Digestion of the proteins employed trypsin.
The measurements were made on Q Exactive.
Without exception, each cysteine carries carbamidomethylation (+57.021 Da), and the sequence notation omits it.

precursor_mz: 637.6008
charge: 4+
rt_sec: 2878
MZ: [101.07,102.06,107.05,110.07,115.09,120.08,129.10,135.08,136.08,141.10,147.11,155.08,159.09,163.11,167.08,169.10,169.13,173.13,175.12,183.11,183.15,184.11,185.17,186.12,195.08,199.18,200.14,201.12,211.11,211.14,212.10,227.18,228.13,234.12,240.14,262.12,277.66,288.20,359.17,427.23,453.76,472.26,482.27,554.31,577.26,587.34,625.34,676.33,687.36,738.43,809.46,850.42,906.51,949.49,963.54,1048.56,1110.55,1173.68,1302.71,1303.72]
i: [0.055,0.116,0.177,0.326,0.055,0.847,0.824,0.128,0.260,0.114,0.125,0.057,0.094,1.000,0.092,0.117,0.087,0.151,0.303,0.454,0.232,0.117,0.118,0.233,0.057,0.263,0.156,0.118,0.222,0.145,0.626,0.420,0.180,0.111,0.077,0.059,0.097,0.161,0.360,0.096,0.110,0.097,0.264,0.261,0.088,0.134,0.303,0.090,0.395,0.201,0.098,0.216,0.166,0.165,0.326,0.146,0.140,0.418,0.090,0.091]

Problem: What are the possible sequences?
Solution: LNPNFLVDFGKEPLGPALAHEIR
ID confidence: 99%

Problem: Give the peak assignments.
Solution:
mz,ion
102.06,immonium E
110.07,immonium H
120.08,immonium F
175.12,y1
200.14,a2
211.11,b2-NH3
228.13,b2
277.66,y4++
288.20,y2
359.17,internal-PNF
453.76,y8++
472.26,internal-PNFL
482.27,y9++
554.31,y4
587.34,y11++
625.34,y5
738.43,y6
809.46,y7
906.51,y8
963.54,y9
1173.68,y11
1302.71,y12
1303.72,y12 isotope